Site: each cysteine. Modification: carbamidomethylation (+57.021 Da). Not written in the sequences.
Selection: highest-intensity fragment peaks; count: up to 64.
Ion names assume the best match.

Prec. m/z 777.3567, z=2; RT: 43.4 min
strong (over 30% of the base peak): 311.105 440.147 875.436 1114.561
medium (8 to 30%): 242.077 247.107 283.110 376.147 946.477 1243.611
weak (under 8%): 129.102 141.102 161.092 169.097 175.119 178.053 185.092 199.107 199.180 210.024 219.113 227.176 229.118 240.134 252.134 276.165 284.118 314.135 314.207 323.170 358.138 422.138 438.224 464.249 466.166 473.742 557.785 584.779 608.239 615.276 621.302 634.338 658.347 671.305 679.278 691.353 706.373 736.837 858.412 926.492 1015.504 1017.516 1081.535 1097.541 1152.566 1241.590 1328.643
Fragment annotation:
1114.561: y11+
875.436: y8+
440.147: b3+
311.105: b2+
283.110: a2+
946.477: y9+
247.107: b2-CH4SO+
1243.611: y12+
240.134: int PAA
1017.516: y10+
679.278: b6+
557.785: y11++
169.097: int PA
691.353: y6+
858.412: y8-NH3+
422.138: b3-H2O+
438.224: y8++
1097.541: y11-NH3+
615.276: b6-CH4SO+
634.338: y5+
276.165: y2+
175.119: y1+
141.102: int PA-CO
608.239: b5+
473.742: y9++
185.092: int PS
Possible sequences:
1) M[Oxidation]YEPAAPSGPFNTR | 99%
Modifications: oxidation on M1
Formula: C68H100N18O22S
Share of listed intensity explained: 79%
Cleavages seen: 9 of 13
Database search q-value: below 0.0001
Protein match: DUF5130 domain-containing protein (RAM_34985, A0A9R0P3B1)
Organism: Amycolatopsis mediterranei
Precursor neutral mass: 1552.699 Da

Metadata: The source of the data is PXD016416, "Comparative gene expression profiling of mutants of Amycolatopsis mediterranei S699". Sample origin: Amycolatopsis mediterranei S699. The sample: material: cells. Digestion was done with trypsin. Spectra were acquired on Q Exactive.